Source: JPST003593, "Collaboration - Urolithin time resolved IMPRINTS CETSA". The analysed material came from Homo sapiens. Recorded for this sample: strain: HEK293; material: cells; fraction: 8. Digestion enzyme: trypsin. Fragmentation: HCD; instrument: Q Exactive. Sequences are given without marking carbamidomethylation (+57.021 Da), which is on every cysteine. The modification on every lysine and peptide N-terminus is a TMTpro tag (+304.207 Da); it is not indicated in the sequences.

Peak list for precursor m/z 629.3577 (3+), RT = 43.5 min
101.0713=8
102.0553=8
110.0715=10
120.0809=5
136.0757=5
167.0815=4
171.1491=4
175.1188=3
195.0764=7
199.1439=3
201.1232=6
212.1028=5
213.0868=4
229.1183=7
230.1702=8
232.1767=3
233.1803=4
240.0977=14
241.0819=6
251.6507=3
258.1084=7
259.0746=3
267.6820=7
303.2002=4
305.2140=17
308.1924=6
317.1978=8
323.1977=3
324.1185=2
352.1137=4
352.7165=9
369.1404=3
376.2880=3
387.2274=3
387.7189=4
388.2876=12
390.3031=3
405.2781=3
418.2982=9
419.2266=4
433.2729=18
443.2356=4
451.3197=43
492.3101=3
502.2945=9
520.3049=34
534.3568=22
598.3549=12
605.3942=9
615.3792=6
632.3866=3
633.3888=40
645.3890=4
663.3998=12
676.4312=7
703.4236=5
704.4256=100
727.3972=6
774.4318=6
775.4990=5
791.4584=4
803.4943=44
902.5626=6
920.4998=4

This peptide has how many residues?
Length: 11 residues.

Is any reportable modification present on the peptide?
Yes, list oxidation on M10.

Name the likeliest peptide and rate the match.
QSLAVVEQEM[Oxidation]K
Est. probability: 0.99
Could also be: none

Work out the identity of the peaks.
704.4256 b4, 803.4943 b5, 451.3197 y1, 633.3888 b3, 520.3049 b2, 534.3568 y2-CH4SO, 433.2729 b1, 305.2140 tag ion, 240.0977 EQ-H2O internal, 663.3998 y3-CH4SO, 598.3549 y2, 502.2945 b2-H2O, 605.3942 a3, 102.0553 imm E, 101.0713 imm Q, 258.1084 EQ internal, 676.4312 a4, 229.1183 VE internal, 201.1232 SL internal, 902.5626 b6, 727.3972 y3, 615.3792 b3-H2O, 775.4990 a5, 171.1491 VV-CO internal, 419.2266 y4-H2O²⁺, 791.4584 y4-CH4SO, 920.4998 y5-CH4SO, 405.2781 a1, 492.3101 a2, 199.1439 VV internal